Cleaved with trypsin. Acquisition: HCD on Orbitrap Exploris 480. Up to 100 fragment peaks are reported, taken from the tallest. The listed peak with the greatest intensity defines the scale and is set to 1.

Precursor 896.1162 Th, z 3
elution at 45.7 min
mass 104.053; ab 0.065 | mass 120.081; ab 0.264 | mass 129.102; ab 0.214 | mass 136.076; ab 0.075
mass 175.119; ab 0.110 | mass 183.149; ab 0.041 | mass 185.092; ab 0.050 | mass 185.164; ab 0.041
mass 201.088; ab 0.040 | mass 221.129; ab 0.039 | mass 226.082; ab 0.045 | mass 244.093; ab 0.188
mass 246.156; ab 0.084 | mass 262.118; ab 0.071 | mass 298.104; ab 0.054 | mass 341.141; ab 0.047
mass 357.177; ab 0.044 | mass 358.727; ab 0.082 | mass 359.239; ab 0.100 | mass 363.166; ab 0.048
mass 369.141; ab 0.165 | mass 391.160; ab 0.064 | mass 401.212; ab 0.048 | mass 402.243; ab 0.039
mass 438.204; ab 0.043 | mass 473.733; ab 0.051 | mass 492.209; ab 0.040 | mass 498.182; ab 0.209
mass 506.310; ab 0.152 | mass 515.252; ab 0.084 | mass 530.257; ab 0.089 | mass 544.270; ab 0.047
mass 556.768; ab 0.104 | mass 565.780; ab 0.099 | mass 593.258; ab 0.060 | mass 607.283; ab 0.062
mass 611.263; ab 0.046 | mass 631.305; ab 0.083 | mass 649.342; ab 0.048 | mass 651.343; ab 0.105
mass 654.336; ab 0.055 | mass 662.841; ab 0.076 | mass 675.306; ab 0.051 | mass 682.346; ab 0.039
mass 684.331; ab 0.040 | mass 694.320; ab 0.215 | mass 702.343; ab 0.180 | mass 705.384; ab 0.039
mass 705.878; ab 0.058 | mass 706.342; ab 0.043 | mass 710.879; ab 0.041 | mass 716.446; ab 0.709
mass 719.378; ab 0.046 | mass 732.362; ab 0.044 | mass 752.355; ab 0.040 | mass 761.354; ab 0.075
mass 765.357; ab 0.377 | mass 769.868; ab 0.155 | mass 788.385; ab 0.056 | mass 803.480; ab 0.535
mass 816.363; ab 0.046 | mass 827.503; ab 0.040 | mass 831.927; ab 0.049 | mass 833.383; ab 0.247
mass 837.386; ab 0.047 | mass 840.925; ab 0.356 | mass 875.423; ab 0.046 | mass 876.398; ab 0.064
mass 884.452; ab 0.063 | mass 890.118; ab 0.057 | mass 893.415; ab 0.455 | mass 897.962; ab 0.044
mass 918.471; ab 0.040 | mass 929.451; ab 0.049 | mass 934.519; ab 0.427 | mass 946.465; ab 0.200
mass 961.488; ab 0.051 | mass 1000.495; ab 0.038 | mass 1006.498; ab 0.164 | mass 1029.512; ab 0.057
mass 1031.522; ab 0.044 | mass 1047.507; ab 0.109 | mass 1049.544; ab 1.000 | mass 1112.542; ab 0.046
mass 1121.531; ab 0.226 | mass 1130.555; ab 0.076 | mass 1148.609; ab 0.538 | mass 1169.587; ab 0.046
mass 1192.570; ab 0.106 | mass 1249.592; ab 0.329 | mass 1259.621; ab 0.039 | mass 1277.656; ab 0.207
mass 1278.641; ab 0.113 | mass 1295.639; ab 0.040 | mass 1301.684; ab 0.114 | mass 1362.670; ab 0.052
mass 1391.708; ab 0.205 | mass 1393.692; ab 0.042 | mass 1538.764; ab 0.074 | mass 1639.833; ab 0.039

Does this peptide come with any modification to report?
Yes, this peptide carries cyclisation to pyroglutamate on the N-terminus.

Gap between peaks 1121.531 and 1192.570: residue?
Gap of 71.039 observed, consistent with residue mass 71.037 for alanine (A).

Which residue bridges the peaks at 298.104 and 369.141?
The residue mass of alanine (A) is 71.037, which matches the gap of 71.037.

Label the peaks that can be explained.
104.053: Imm-M
175.119: y1
244.093: internal-GAD
246.156: y2
298.104: b3
357.177: internal-LNE
369.141: b4
438.204: y8-H2O++
498.182: b5
593.258: b6-H2O
607.283: y5
611.263: b6
662.841: b12++
694.320: y6
719.378: b13++
732.362: y14++
765.357: y7
831.927: b16-H2O++
840.925: b16++
890.118: p-H2O+++
893.415: y8
1006.498: y9
1031.522: b20-H2O++
1121.531: y10
1192.570: y11
1249.592: y12
1362.670: y13

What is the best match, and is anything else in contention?
  (pyro)-QADAELKKLNETLGADIQASMTEAR: very high

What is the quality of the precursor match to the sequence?
Compared with the calculated m/z (896.1166), the error amounts to -0.4 ppm.

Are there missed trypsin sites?
n = 2; after K7 and K8.

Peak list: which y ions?
y1, y2, y5, y6, y7, y8, y9, y10, y11, y12, y13 and y14.

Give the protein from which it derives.
Outer membrane chaperone Skp (OmpH) (Celly_1948, F0RD69, Cellulophaga lytica), residues 44 to 68.